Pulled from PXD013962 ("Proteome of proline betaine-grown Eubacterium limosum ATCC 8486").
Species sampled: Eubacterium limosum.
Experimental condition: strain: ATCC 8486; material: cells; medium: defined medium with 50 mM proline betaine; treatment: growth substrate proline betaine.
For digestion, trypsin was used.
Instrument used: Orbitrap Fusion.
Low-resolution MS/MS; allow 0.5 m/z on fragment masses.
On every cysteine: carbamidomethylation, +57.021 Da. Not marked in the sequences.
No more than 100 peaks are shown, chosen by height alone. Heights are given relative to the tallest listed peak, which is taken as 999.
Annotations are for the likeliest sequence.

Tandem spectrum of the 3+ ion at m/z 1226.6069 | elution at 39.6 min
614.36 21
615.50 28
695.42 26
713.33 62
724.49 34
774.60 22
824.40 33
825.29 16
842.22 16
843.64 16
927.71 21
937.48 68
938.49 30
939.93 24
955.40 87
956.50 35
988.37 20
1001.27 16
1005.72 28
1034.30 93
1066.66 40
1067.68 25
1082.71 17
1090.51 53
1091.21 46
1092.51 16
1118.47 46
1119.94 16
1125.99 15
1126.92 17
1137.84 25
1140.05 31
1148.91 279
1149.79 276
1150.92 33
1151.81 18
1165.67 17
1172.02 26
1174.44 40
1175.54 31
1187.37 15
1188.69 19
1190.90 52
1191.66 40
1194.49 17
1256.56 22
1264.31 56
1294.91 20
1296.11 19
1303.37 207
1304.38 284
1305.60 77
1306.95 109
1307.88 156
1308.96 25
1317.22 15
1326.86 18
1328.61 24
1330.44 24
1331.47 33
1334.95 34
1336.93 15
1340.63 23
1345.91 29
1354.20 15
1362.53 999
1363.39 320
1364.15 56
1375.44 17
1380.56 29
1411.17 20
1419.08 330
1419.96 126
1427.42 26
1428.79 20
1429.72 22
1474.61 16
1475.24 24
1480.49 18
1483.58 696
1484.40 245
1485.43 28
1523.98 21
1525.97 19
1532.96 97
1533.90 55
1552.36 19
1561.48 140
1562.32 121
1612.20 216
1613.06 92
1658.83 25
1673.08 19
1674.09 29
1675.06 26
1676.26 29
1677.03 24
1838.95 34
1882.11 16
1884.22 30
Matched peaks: y25^2 1362.53 | y27^2 1483.58 | y26^2 1419.08 | y30^2 1612.20 | y29^2 1561.48 | b24^2 1306.95 | y28^2 1532.96 | y19^2 1034.30 | b8 955.40 | b8-H2O 937.48 | b6 713.33 | y23^2 1264.31 | y20^2 1090.51 | y22^2 1190.90 | y9 1066.66 | b8 isotope 956.50 | b7-H2O 824.40 | y21^2 1140.05 | b8-H2O isotope 938.49 | y18^2 1005.72 | b6-H2O 695.42 | y9 isotope 1067.68 | b5 614.36 | b7-H2O isotope 825.29
Candidates:
  YYETGVELPVFTVIGCIGEAGEQVPEHQTVSLR [90%]
Formula: C164H253N41O53S | Monoisotopic mass: 3676.8083 Da | Error: -2.6 ppm | Matched intensity: 47% | Cleavages seen: 13 of 32 | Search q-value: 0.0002